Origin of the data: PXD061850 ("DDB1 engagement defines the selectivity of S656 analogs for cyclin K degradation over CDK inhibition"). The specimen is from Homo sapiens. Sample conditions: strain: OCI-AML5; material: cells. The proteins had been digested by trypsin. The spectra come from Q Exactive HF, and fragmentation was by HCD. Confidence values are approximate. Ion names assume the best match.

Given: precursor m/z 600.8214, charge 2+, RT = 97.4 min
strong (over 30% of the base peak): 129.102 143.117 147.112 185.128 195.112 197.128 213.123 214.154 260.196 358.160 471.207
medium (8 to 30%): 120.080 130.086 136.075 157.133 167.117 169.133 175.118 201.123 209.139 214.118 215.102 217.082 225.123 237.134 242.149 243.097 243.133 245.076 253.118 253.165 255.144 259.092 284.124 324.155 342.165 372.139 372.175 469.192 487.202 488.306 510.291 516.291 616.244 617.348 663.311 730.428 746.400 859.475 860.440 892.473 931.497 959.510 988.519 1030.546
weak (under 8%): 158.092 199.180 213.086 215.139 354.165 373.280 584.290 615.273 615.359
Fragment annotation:
ion	m/z
y1-H2O	129.102
y1-NH3	130.086
y1	147.112
a2	185.128
b2-H2O	195.112
b2	213.123
y2	260.196
b3-H2O	324.155
b3	342.165
int. EEI-H2O	354.165
int. IED	358.160
int. EEI	372.175
y3	373.280
b4	471.207
int. EIED	487.202
y4	488.306
b5	584.290
y5	617.348
y6	730.428
y7	859.475
y8	988.519
Match: [+26.0157]-VSEEIEDIIK
Confidence: fairly high
Mods: an acetaldehyde adduct on the N-terminus | Matched intensity: 43% | Backbone bonds with an ion: 8 of 9 | Protein: Gamma-glutamylcyclotransferase (GGCT, O75223) | Location: 172-181 | Organism: Homo sapiens